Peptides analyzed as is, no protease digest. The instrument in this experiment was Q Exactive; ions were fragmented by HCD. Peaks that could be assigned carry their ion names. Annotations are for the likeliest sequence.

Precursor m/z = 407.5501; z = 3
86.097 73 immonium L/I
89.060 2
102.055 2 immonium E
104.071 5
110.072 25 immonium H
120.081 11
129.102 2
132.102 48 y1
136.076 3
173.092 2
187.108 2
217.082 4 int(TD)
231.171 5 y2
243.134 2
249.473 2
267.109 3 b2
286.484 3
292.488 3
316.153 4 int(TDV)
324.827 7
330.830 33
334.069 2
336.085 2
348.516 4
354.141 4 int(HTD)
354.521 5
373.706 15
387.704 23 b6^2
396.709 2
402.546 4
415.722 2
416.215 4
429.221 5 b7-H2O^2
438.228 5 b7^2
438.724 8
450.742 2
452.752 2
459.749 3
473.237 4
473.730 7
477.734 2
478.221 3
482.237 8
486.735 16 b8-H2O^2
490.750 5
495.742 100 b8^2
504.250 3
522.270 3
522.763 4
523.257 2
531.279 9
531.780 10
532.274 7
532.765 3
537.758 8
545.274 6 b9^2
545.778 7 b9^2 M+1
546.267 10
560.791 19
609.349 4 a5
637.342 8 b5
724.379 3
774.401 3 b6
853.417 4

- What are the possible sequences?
  HERTIHTDVL
Est. probability: 0.99